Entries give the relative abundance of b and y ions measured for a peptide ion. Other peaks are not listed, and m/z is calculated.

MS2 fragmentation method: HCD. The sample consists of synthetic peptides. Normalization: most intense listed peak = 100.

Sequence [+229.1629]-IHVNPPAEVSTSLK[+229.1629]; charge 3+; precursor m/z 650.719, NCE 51
240.660 <17> b2++;
290.194 <5> b3++;
343.254 <80> b1;
347.216 <30> b4++;
376.276 <33> y1;
395.742 <9> b5++;
480.313 <100> b2;
489.360 <11> y2;
576.392 <11> y3;
579.382 <16> b3;
677.440 <5> y4;
693.424 <16> b4;
764.472 <6> y5;
863.540 <1> y6

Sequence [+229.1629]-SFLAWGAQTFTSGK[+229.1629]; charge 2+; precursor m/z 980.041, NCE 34
317.202 <22> b1;
376.276 <15> y1;
433.297 <22> y2;
464.271 <44> b2;
520.329 <30> y3;
577.355 <70> b3;
621.377 <30> y4;
648.392 <100> b4;
768.445 <19> y5;
834.471 <33> b5;
869.493 <26> y6;
891.493 <22> b6;
962.530 <22> b7;
997.552 <19> y7;
1068.589 <15> y8;
1090.588 <15> b8;
1125.610 <48> y9;
1191.636 <7> b9;
1311.689 <33> y10;
1338.704 <4> b10;
1382.727 <22> y11;
1495.811 <7> y12

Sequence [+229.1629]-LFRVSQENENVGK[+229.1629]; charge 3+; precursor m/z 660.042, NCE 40
323.716 <13> b3++;
343.254 <18> b1;
376.276 <38> y1;
416.766 <5> b5++;
433.297 <100> y2;
480.795 <7> b6++;
490.323 <9> b2;
532.366 <30> y3;
545.316 <18> b7++;
602.338 <25> b8++;
646.424 <32> b3;
666.852 <36> y10++;
723.881 <42> b10++;
773.415 <6> b11++;
775.451 <12> y5;
801.925 <4> b12++;
818.436 <5> y12++;
832.524 <4> b5;
889.494 <13> y6;
960.583 <4> b6;
1018.537 <4> y7;
1089.625 <11> b7;
1146.595 <4> y8;
1203.668 <6> b8;
1233.627 <5> y9;
1332.711 <10> b9;
1446.754 <11> b10

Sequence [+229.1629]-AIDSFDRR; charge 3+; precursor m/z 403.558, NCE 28
166.114 <65> y2++;
175.119 <12> y1;
301.207 <9> b1;
331.220 <6> y2;
340.677 <100> y5++;
414.291 <9> b2;
517.777 <3> b7++;
529.318 <62> b3;
616.350 <9> b4;
878.446 <9> b6

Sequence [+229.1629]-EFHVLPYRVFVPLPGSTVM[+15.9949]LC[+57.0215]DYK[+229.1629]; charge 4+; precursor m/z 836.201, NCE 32
322.174 <4> b3++;
371.708 <7> b4++;
376.276 <22> y1;
407.702 <5> y4++;
428.250 <5> b5++;
506.281 <2> b2;
537.762 <7> y6++;
539.339 <27> y2;
539.643 <4> b11+++;
571.994 <4> b12+++;
609.689 <5> b13+++;
636.359 <4> b8++;
643.340 <4> b3;
654.366 <29> y3;
661.047 <4> b15+++;
742.409 <4> b4;
758.373 <7> y11++;
759.427 <15> b10++;
808.961 <40> b11++;
814.397 <49> y4;
855.493 <4> b5;
857.488 <13> b12++;
914.030 <100> b13++;
927.481 <25> y5;
991.067 <11> b15++;
1034.583 <7> b16++;
1074.516 <16> y6;
1085.107 <7> b17++;
1134.641 <5> b18++;
1173.585 <4> y7;
1208.158 <5> b19++

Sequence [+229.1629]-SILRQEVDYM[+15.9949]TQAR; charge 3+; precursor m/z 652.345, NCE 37
175.119 <25> y1;
246.156 <4> y2;
317.202 <7> b1;
350.239 <18> b4++;
374.215 <11> y3;
430.286 <14> b2;
475.262 <7> y4;
478.790 <21> b6++;
528.324 <7> b7++;
543.370 <18> b3;
585.838 <100> b8++;
667.369 <21> b9++;
740.887 <7> b10++;
785.361 <7> y6

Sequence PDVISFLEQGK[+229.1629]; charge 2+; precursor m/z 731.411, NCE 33
213.087 <57> b2;
312.155 <100> b3;
376.276 <13> y1;
402.245 <2> y5++;
425.239 <23> b4;
433.297 <48> y2;
475.779 <1> y6++;
512.271 <11> b5;
561.356 <43> y3;
659.340 <11> b6;
690.398 <66> y4;
772.424 <5> b7;
803.482 <51> y5;
901.467 <3> b8;
950.551 <30> y6;
1029.525 <2> b9;
1037.583 <62> y7;
1150.667 <15> y8;
1249.735 <1> y9

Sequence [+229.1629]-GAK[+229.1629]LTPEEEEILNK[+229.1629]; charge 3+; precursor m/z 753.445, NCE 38
287.192 <7> b1;
302.205 <1> y3++;
358.247 <20> b3++;
358.747 <5> y4++;
376.276 <58> y1;
414.789 <42> b4++;
465.313 <100> b5++;
490.319 <81> y2;
513.839 <2> b6++;
578.361 <42> b7++;
603.403 <77> y3;
642.882 <39> b8++;
665.359 <2> y9++;
707.403 <51> b9++;
715.487 <11> b3;
716.487 <30> y4;
771.924 <95> b10++;
772.424 <56> y11++;
845.529 <14> y5;
885.008 <6> b12++;
929.618 <15> b5;
942.030 <3> b13++;
951.053 <2> y12++;
974.572 <10> y6;
986.572 <1> y13++;
1103.615 <8> y7;
1155.714 <2> b7;
1232.657 <2> y8;
1284.756 <2> b8;
1329.710 <14> y9;
1413.799 <1> b9;
1430.758 <3> y10;
1542.842 <3> b10;
1543.842 <2> y11

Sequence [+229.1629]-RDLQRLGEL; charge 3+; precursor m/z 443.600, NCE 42
132.102 <74> y1;
193.639 <38> b1++;
251.153 <100> b2++;
307.695 <22> b3++;
318.166 <4> y3;
371.724 <54> b4++;
386.271 <6> b1;
449.775 <8> b5++;
501.298 <10> b2;
506.317 <4> b6++;
534.827 <4> b7++;
587.351 <16> y5;
599.349 <2> b8++;
614.382 <10> b3;
715.410 <24> y6;
742.441 <16> b4;
828.494 <12> y7;
943.521 <6> y8

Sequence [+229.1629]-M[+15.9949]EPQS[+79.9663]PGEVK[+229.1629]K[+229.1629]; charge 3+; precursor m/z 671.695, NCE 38
367.270 <3> y2++;
376.276 <8> y1;
377.206 <4> b1;
416.805 <13> y3++;
481.326 <5> y4++;
506.248 <10> b2;
509.837 <3> y5++;
558.363 <100> y6++;
731.360 <2> b4;
733.534 <2> y2;
754.418 <4> y9++;
832.602 <2> y3;
1115.719 <1> y6

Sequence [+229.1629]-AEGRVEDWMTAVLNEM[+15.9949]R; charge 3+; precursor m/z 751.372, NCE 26
175.119 <10> y1;
322.154 <7> y2;
322.190 <7> b4++;
430.250 <7> b2;
436.245 <10> b6++;
493.759 <100> b7++;
586.799 <7> b8++;
652.319 <7> b9++;
678.324 <3> y5;
702.843 <7> b10++;
738.361 <20> b11++;
787.895 <20> b12++;
844.437 <10> b13++;
901.459 <7> b14++;
965.980 <13> b15++;
1266.597 <7> y10

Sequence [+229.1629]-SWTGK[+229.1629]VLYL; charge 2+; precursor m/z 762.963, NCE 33
295.165 <3> y2;
317.202 <16> b1;
503.282 <8> b2;
509.808 <20> b5++;
559.342 <51> b6++;
604.329 <7> b3;
615.884 <100> b7++;
661.351 <3> b4;
697.416 <69> b8++;
921.597 <9> y6;
1022.645 <9> y7;
1208.724 <8> y8